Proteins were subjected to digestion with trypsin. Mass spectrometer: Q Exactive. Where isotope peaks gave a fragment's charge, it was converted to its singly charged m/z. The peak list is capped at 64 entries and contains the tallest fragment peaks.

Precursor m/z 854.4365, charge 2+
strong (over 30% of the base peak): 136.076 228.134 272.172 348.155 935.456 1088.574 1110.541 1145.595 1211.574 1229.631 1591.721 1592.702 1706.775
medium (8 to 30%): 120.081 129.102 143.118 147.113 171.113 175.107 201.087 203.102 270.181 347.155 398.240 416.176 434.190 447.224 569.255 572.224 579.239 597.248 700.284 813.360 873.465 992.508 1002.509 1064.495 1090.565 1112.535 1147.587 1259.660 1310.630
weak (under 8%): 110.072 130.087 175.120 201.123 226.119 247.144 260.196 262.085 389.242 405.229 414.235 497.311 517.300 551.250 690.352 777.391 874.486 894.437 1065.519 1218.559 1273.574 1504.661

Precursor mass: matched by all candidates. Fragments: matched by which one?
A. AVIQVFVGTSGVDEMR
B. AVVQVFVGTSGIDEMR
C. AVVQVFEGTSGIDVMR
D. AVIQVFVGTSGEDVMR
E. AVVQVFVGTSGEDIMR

Answer: C
Ion matches (b and y): 2 for A, 8 for B, 12 for C, 3 for D and 8 for E.

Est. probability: 99%
Interpreted peaks: 175.120 is y1, 405.229 is y3, 690.352 is y6, 777.391 is y7, 935.456 is y9, 1064.495 is y10, 1211.574 is y11, 1310.630 is y12, 171.113 is b2, 270.181 is b3, 398.240 is b4, 497.311 is b5, 143.118 is a2, 120.081 is F immonium